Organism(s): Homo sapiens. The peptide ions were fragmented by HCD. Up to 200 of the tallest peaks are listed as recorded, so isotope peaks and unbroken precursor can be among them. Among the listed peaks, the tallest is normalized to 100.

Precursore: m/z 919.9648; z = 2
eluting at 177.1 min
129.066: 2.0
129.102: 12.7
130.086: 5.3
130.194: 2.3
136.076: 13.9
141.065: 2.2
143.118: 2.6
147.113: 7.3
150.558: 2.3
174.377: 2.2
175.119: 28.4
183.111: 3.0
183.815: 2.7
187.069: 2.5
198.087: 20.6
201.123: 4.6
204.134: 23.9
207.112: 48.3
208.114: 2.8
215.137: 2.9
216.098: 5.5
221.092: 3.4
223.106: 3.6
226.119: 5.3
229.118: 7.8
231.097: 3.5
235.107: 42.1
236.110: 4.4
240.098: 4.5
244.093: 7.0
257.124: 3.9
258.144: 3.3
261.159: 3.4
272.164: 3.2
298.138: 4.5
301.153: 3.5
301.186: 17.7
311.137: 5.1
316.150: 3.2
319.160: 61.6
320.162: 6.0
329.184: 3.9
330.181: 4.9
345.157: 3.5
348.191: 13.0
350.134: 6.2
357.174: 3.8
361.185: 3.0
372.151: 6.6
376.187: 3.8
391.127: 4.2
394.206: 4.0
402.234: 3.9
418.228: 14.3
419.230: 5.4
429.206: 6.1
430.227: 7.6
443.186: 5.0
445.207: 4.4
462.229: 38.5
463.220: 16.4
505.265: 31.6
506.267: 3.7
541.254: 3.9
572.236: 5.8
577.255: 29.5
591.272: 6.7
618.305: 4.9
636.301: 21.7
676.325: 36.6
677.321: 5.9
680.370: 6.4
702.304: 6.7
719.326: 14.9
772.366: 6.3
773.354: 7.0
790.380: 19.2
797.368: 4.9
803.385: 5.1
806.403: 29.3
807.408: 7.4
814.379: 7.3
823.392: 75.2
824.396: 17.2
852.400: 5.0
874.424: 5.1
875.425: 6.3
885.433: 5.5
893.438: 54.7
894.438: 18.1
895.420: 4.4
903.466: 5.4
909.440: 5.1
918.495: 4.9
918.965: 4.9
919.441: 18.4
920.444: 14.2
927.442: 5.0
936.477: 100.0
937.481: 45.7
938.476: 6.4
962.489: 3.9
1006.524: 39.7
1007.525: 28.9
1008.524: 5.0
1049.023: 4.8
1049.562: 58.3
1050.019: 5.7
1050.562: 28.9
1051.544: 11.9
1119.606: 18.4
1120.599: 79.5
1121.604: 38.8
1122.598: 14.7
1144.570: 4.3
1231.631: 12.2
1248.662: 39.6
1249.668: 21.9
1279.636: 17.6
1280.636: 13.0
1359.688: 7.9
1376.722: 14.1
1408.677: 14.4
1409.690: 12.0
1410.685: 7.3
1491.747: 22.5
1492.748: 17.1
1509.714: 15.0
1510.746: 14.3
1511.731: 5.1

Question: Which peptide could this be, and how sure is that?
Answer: SFLDQQAILFVDTADR
Assignment confidence: 0.99
Alternatives: nothing close

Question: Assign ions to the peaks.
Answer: {"175.119": "y1", "361.185": "y3", "462.229": "y4", "577.255": "y5", "676.325": "y6", "823.392": "y7", "936.477": "y8", "1049.562": "y9", "1120.599": "y10", "1248.662": "y11", "1376.722": "y12", "1491.747": "y13", "235.107": "b2", "348.191": "b3", "463.220": "b4", "591.272": "b5", "719.326": "b6", "790.380": "b7", "903.466": "b8", "1231.631": "y11-NH3", "330.181": "b3-H2O", "445.207": "b4-H2O", "702.304": "b6-NH3", "772.366": "b7-H2O", "773.354": "b7-NH3", "885.433": "b8-H2O", "1359.688": "b12-H2O", "207.112": "a2", "187.069": "internal-AD", "201.123": "internal-LD-CO", "216.098": "internal-DQ-CO", "229.118": "internal-LD", "244.093": "internal-DQ", "257.124": "internal-QQ", "261.159": "internal-FL", "298.138": "internal-VDT-H2O", "316.150": "internal-VDT", "357.174": "internal-LDQ", "372.151": "internal-DQQ", "376.187": "internal-FLD", "443.186": "internal-DQQA", "208.114": "a2 isotope", "236.110": "b2 isotope", "824.396": "y7 isotope", "937.481": "y8 isotope", "1050.562": "y9 isotope", "1121.604": "y10 isotope", "1122.598": "y10 2nd isotope", "1249.668": "y11 isotope", "1492.748": "y13 isotope"}

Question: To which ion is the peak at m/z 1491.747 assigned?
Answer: The peak at m/z 1491.747 belongs to y13, i.e. the last 13 residues (DQQAILFVDTADR), charge 1+.